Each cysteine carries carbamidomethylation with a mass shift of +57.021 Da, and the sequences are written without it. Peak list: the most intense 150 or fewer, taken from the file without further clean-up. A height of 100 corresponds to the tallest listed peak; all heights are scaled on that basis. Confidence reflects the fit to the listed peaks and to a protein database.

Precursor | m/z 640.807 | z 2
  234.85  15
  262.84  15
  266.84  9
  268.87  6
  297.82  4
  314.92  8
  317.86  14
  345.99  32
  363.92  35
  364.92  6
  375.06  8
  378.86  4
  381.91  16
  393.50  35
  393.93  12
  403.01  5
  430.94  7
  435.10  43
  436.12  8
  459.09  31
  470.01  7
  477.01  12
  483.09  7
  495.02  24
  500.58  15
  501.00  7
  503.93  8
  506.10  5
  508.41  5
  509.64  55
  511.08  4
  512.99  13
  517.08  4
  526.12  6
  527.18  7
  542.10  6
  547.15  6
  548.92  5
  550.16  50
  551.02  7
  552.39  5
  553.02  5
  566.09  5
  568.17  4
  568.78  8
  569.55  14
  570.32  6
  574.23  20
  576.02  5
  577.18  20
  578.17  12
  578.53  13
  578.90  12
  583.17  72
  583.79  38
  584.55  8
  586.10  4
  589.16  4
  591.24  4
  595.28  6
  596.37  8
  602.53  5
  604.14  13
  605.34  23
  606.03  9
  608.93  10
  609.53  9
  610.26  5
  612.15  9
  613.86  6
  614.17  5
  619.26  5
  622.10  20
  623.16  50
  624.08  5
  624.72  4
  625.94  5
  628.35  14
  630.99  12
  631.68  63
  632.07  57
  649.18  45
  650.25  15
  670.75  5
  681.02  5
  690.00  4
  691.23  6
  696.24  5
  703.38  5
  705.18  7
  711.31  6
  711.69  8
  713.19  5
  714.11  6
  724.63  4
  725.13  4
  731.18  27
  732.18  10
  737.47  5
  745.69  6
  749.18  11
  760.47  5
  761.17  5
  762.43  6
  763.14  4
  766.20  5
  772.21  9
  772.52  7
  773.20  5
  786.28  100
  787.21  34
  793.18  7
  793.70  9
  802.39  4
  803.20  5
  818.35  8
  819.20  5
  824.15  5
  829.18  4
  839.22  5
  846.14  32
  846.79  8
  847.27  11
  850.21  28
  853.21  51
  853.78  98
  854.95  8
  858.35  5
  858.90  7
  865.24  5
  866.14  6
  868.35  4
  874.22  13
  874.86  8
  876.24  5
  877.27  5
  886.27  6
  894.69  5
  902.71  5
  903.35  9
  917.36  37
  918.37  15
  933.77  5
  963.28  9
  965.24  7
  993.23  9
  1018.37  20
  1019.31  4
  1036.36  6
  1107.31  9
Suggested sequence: DFTMHVDFLR
P(correct): 99%
Chemical formula: C58H85N15O16S | Share of listed intensity explained: 43% | Bond coverage: 8 of 9 | Observed mass: 1279.599 Da
Peak assignments:
| m/z | ion |
|---|---|
| 234.85 | a2 |
| 262.84 | b2 |
| 345.99 | b3-H2O |
| 363.92 | b3 |
| 364.92 | b3 isotope |
| 393.50 | y6^2 |
| 435.10 | y3 |
| 436.12 | y3 isotope |
| 459.09 | y7^2 |
| 477.01 | b4-H2O |
| 495.02 | b4 |
| 509.64 | y8^2 |
| 550.16 | y4 |
| 551.02 | y4 isotope |
| 583.17 | y9^2 |
| 604.14 | a5 |
| 614.17 | b5-H2O |
| 631.68 | precursor-H2O^2 |
| 649.18 | y5 |
| 650.25 | y5 isotope |
| 713.19 | b6-H2O |
| 731.18 | b6 |
| 732.18 | b6 isotope |
| 786.28 | y6 |
| 787.21 | y6 isotope |
| 846.14 | b7 |
| 917.36 | y7 |
| 918.37 | y7 isotope |
| 993.23 | b8 |
| 1018.37 | y8 |
| 1019.31 | y8 isotope |

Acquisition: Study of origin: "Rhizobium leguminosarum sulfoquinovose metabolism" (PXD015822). Species sampled: Rhizobium cf. leguminosarum. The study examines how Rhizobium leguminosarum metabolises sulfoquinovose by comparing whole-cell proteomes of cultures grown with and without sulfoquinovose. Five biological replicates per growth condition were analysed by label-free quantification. Sample conditions: material: whole cell lysate; treatment: sulfoquinovose. Cleaved with trypsin. Acquired on LTQ Orbitrap Elite with CID. Fragment tolerance: 0.5 m/z.